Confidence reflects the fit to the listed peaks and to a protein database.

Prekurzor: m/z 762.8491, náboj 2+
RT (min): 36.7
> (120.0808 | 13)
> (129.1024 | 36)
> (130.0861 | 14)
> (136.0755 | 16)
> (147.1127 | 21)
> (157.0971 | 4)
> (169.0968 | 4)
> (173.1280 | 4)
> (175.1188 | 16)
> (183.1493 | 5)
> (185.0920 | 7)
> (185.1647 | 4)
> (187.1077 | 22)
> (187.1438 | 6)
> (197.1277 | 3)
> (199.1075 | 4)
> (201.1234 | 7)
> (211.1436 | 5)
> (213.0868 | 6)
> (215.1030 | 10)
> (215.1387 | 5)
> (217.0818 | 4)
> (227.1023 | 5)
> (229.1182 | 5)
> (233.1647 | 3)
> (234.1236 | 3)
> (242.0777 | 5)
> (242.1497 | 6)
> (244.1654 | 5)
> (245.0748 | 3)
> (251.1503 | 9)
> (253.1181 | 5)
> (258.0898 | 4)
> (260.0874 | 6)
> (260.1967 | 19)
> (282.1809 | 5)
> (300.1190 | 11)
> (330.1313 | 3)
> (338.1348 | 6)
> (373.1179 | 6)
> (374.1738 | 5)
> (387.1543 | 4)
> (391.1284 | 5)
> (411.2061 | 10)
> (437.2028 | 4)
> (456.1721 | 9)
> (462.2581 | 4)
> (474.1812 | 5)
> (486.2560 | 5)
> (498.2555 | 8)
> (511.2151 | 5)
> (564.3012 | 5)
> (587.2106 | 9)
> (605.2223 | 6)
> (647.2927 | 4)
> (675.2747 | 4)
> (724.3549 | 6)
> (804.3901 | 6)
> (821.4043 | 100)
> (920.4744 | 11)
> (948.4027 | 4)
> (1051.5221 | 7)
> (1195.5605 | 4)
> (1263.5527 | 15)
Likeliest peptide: DVDGSMVPPEWHR
Confidence: 0.99
Not ruled out: none
PTMs: none | Monoisotopic mass: 1523.6827 Da | Intensity explained: 47% | Cleavages seen: 9 of 12 | Protein's organism: Mus musculus | Residues whose order the peaks leave open: D1-V2, P9-E10, W11-H12
Marked peaks:
* 175.1188 = y1
* 498.2555 = y3
* 724.3549 = y5
* 821.4043 = y6
* 411.2061 = y6 2+
* 920.4744 = y7
* 1051.5221 = y8
* 1195.5605 = y10
* 215.1030 = b2
* 330.1313 = b3
* 387.1543 = b4
* 474.1812 = b5
* 605.2223 = b6
* 804.3901 = y6-NH3
* 647.2927 = y11-NH3 2+
* 456.1721 = b5-H2O
* 587.2106 = b6-H2O
* 187.1077 = a2
* 197.1277 = int(VP)
* 199.1075 = int(PE-CO)
* 227.1023 = int(PE)
* 242.0777 = int(DGS-H2O)
* 260.0874 = int(DGS)
* 391.1284 = int(DGSM)

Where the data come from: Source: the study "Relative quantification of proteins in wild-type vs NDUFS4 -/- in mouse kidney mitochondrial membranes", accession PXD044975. Species: Mus musculus. Kidney mitochondrial membranes (20 µg) digested with trypsin in 0.5% deoxycholate for 48 h; deoxycholate removed by ethyl acetate extraction; nano C18 reverse-phase LC, 84 min gradient; Q Exactive Plus, HCD top-10 DDA, label-free. Sample conditions: material: kidney mitochondrial membranes; genotype: wild type; health: healthy; time: age 4-5 weeks. Proteins were proteolysed with trypsin. Fragmentation was done with HCD.